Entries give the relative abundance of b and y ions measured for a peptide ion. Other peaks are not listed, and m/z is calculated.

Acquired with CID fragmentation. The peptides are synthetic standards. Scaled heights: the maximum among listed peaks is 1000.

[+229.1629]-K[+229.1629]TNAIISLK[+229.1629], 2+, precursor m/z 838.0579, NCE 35
576.392;1000 y3
1099.724;920 b6
986.640;820 b5
376.276;690 y1
1088.688;640 y8
587.428;610 b1
802.560;560 y5
987.640;530 y7
689.476;490 y4
873.597;460 y6
489.360;410 y2
1299.840;400 b8
1186.756;380 b7
593.882;230 b7^2
550.366;220 b6^2
688.476;190 b2
493.824;160 b5^2
650.424;70 b8^2
437.282;60 b4^2
401.784;30 y5^2
494.324;10 y7^2

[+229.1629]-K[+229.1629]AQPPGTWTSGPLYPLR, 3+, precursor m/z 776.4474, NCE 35
786.524;1000 b3
758.456;810 y6
393.766;770 b3^2
902.509;490 y8
713.416;480 b9^2
1003.557;450 y9
569.853;400 b7^2
815.477;380 y7
972.043;330 b14^2
379.732;320 y6^2
890.512;320 b13^2
658.465;300 b2
548.319;270 y4
1541.811;270 y14
587.428;260 b1
756.932;250 b10^2
442.292;230 b4^2
722.883;220 y13^2
385.256;210 y3
785.443;210 b11^2
1189.636;210 y10
662.893;190 b8^2
519.329;170 b6^2
1444.758;160 y13
1077.112;120 b16^2
329.736;110 b2^2
1347.706;110 y12
661.403;80 y5
294.218;70 b1^2
645.846;70 y11^2
1138.698;70 b7
490.818;60 b5^2
674.356;60 y12^2
870.957;50 y16^2
1290.684;50 y11
502.282;40 y9^2
833.969;40 b12^2
1020.570;40 b15^2
883.577;30 b4
1037.651;30 b6
1324.778;30 b8
288.203;20 y2
595.322;20 y10^2
835.438;20 y15^2
408.242;10 y7^2
451.758;10 y8^2
980.629;10 b5
1569.879;10 b11
1740.907;10 y16

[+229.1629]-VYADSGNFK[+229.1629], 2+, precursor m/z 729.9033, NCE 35
781.441;1000 y5
678.366;990 b4
1130.568;520 y8
329.239;250 b1
967.505;230 y7
896.468;220 y6
492.302;210 b2
376.276;140 y1
563.339;140 b3
523.344;120 y2
694.409;110 y4
936.462;100 b7
765.398;90 b5
1083.531;80 b8
637.387;50 y3
822.419;30 b6

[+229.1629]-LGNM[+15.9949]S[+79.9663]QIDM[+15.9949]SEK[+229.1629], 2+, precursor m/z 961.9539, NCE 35
739.386;1000 y4
1184.522;609 b8
376.276;478 y1
854.413;348 y5
790.830;304 y11^2
1095.555;304 y7
1069.495;217 b7
1547.632;174 b11
343.254;130 b1
514.319;130 b3
592.350;130 y3
1580.653;87 y11
505.318;43 y2
762.320;43 y10^2
828.352;43 b5
967.497;43 y6
1262.554;43 y8
1331.557;43 b9

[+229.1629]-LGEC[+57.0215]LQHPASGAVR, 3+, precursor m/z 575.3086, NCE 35
657.368;1000 y7
930.492;420 b6
534.279;360 b7^2
560.315;180 y6
689.349;140 b4
690.351;130 b11^2
794.427;130 y8
775.403;120 b13^2
489.278;110 y5
598.304;100 y11^2
802.433;100 b5
397.717;90 y8^2
725.869;90 b12^2
529.318;80 b3
329.188;70 y7^2
345.224;60 y3
691.336;60 y13^2
618.324;50 b9^2
402.246;40 y4
1067.551;40 b7
661.840;30 b10^2
175.119;20 y1
343.254;20 b1
400.276;20 b2
582.805;20 b8^2
662.825;20 y12^2
461.746;10 y9^2
518.288;10 y10^2
922.485;10 y9

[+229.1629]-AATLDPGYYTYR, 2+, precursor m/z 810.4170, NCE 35
919.431;1000 y7
701.403;890 b5
473.292;30 b3
301.207;20 b1
372.244;20 b2
586.376;20 b4
1018.541;10 b8
1034.458;10 y8
1248.589;10 y10
1319.627;10 y11

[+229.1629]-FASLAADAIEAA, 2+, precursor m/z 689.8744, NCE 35
1089.614;1000 b9
976.530;778 b8
660.320;555 y7
648.392;444 b4
790.466;444 b6
589.283;333 y6
719.429;333 b5
905.493;333 b7
290.135;222 y3
731.357;111 y8

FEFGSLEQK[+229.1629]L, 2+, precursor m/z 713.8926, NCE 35
648.345;1000 b9^2
575.837;970 y8^2
746.461;530 y4
617.418;460 y3
489.360;360 y2
681.324;290 b6
1003.599;240 y7
859.545;220 y5
946.577;140 y6
810.367;130 b7
277.118;120 b2
938.425;110 b8
1150.667;90 y8
640.358;80 y9^2
568.240;60 b5
424.187;50 b3
502.303;50 y7^2
481.208;40 b4
473.792;20 y6^2

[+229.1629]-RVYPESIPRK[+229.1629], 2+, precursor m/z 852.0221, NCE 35
829.546;1000 y5
874.498;660 b5
376.276;520 y1
664.388;440 b9^2
1317.773;390 y9
1055.641;360 y7
1327.768;270 b9
386.271;260 b1
1218.704;260 y8
629.430;230 y3
1074.615;170 b7
648.403;160 b3
742.514;90 y4
961.530;80 b6
485.340;70 b2
745.456;60 b4
659.390;30 y9^2
528.324;20 y7^2
537.811;20 b7^2
586.337;20 b8^2
609.856;20 y8^2
958.588;20 y6
1171.667;20 b8
415.276;10 y5^2
437.753;10 b5^2
481.269;10 b6^2

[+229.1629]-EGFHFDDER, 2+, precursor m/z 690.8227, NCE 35
1077.484;1000 b7
304.162;730 y2
962.457;320 b6
419.188;170 y3
1022.433;90 y8
1206.526;90 b8
563.303;80 b3
603.767;70 b8^2
359.213;60 b1
539.246;60 b7^2
700.362;60 b4
818.343;50 y6
847.430;40 b5
416.234;20 b2
481.732;20 b6^2
534.215;20 y4
965.411;20 y7
350.684;10 b4^2

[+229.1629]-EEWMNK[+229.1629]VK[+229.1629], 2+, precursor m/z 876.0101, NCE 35
696.907;1000 y7^2
674.335;810 b3
488.255;760 b2
688.376;750 b7^2
946.645;660 y4
1375.744;660 b7
832.602;630 y3
632.386;620 y6^2
638.842;580 b6^2
1263.765;580 y6
376.276;570 y1
1276.676;460 b6
475.344;430 y2
1077.685;400 y5
805.375;370 b4
919.418;310 b5
1392.807;310 y7
359.213;180 b1
539.346;140 y5^2
473.826;110 y4^2

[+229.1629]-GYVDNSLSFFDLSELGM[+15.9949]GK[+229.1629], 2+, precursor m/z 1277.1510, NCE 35
664.350;1000 b4
1474.705;1000 b11
1079.597;545 y8
978.509;364 b7
1194.624;364 y9
1065.541;273 b8
1359.678;273 b10
1889.952;273 y15
549.323;182 b3
778.393;182 b5
865.425;182 b6
966.513;182 y7
1212.610;182 b9
1341.692;182 y10
1575.793;182 y12
1587.789;182 b12
1803.864;182 b14
1916.948;182 b15
433.297;91 y2
450.255;91 b2
637.354;91 y4
750.438;91 y5
1488.761;91 y11